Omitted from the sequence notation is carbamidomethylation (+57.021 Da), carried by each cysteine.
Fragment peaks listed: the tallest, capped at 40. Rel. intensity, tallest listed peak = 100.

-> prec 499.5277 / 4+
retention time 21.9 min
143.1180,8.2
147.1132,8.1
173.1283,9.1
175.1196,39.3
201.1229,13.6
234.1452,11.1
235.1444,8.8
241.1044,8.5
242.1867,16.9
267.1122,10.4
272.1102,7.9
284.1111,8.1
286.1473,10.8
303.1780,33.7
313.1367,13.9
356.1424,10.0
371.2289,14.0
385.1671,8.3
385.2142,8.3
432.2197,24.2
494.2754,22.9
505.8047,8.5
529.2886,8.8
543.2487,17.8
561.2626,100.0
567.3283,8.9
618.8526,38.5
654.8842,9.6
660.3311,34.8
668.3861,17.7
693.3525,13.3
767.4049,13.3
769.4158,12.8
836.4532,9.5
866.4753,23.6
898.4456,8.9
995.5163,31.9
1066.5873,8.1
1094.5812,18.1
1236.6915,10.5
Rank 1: LKEVAEIRAPEVVEEQR [very strong, 99%]
Modified residues: none | Chemical formula: C86H147N25O29 | Monoisotopic mass: 1994.0797 Da | Bond coverage: 9 of 16 | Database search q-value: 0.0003 | Observed mass: 1994.082 Da | Order not shown by the fragments: L1-K2, V4-A9, P10-E11
Matched peaks: 561.2626 y4, 175.1196 y1, 618.8526 b11++, 660.3311 y5, 303.1780 y2, 432.2197 y3, 543.2487 y4-H2O, 668.3861 b12++, 242.1867 b2, 371.2289 b3, 286.1473 y2-NH3, 1236.6915 b11, 505.8047 b9++

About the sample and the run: The digesting enzyme was trypsin. Fragmentation was carried out by HCD, with Q Exactive as the instrument.